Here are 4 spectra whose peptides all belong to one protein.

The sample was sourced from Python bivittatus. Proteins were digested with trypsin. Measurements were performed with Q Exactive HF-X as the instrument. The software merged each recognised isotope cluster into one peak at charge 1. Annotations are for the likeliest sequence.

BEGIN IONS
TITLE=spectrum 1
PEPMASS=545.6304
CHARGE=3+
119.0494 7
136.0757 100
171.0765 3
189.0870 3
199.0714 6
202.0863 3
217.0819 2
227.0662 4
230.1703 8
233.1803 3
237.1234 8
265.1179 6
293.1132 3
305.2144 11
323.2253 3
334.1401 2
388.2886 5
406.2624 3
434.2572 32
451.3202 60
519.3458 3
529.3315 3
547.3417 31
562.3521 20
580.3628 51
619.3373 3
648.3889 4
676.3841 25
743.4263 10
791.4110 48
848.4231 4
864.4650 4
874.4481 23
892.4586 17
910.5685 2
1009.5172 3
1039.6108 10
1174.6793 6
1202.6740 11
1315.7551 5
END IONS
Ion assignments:
y1 +K[+304.2071]: 451.32
y2 +E: 580.36
y3 +Y: 743.43
b1 +[+304.2071]-E: 434.26
b2 +L: 547.34
b3 +E: 676.38
b4 +D: 791.41
b5 +T: 892.46
y2-H2O: 562.35
b2-H2O: 529.33
b5-H2O: 874.45
a1: 406.26
a2: 519.35
a3: 648.39
a5: 864.47
internal-DT-CO: 189.09
internal-DT-H2O: 199.07
internal-DT: 217.08
internal-TY-CO: 237.12
internal-TY: 265.12
internal-YE: 293.11
imm Y: 136.08
intact tag: 305.21
Best hit: [+304.2071]-ELEDTYEK[+304.2071]
Estimated confidence: 99%
Alternatives: n/a

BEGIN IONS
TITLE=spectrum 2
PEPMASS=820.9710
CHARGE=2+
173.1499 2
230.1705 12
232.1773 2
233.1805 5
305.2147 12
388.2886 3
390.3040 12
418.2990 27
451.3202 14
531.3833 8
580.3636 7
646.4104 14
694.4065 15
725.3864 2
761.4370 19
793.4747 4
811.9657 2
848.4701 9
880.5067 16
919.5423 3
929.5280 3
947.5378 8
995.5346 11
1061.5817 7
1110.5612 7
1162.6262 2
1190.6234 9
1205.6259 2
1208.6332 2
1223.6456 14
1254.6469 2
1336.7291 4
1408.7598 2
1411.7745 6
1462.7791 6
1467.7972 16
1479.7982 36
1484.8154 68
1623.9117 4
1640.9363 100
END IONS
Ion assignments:
y1 +K[+304.2071]: 451.32
y2 +E: 580.36
y3 +N: 694.41
y4 +V: 793.47
y5 +S: 880.51
y6 +D: 995.53
y7 +D: 1110.56
y8 +L: 1223.65
b1 +[+304.2071]-I: 418.30
b2 +L: 531.38
b3 +D: 646.41
b4 +D: 761.44
b5 +S: 848.47
b6 +V: 947.54
b7 +N: 1061.58
b8 +E: 1190.62
y8-H2O: 1205.63
b6-H2O: 929.53
a1: 390.30
a6: 919.54
a8: 1162.63
precursor-H2O^2+: 811.97
precursor: 1640.94
intact tag: 305.21
Best hit: [+304.2071]-ILDDSVNEK[+304.2071]
Estimated confidence: 99%
Alternatives: n/a

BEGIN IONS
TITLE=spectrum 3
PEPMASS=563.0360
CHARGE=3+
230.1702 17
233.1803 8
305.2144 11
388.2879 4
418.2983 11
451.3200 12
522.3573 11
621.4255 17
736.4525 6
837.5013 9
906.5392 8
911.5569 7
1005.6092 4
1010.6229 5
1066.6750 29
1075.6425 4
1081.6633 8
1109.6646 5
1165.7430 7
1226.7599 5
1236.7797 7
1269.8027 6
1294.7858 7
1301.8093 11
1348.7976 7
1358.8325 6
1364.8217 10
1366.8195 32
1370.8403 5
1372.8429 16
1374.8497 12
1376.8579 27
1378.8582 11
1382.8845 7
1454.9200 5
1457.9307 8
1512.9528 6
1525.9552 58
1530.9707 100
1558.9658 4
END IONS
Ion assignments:
y1 +K[+304.2071]: 451.32
y2 +A: 522.36
y3 +V: 621.43
y4 +D: 736.45
y5 +T: 837.50
y6 +K[+304.2071]: 1269.80
b1 +[+304.2071]-L: 418.30
b4 +K[+304.2071]TD: 1066.68
b5 +V: 1165.74
b6 +A: 1236.78
intact tag: 305.21
Best hit: [+304.2071]-LK[+304.2071]TDVAK[+304.2071]
Estimated confidence: 99%
Alternatives: n/a

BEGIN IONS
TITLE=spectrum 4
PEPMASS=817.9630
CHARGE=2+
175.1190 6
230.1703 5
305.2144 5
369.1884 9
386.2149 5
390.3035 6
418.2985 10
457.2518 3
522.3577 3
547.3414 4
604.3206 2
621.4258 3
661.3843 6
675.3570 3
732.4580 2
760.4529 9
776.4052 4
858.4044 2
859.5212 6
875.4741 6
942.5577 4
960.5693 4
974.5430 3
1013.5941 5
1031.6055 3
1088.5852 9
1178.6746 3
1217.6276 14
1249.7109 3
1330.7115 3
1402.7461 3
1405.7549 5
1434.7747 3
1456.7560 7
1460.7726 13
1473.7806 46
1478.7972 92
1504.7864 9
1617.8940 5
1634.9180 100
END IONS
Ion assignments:
y1 +R: 175.12
y3 +PN: 386.21
y4 +A: 457.25
y5 +F: 604.32
y6 +A: 675.36
y7 +T: 776.41
y8 +V: 875.47
y9 +V: 974.54
y10 +N: 1088.59
y11 +E: 1217.63
b1 +[+304.2071]-I: 418.30
b2 +E: 547.34
b3 +N: 661.38
b4 +V: 760.45
b5 +V: 859.52
b6 +T: 960.57
b7 +A: 1031.61
b8 +F: 1178.67
b9 +A: 1249.71
y3-NH3: 369.19
b6-H2O: 942.56
b7-H2O: 1013.59
a1: 390.30
a4: 732.46
precursor: 1634.92
intact tag: 305.21
Best hit: [+304.2071]-IENVVTAFAPNR
Estimated confidence: 99%
Alternatives: n/a

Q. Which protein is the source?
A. Laminin subunit beta-1 isoform X1 (LAMB1, A0A9F2N2G9).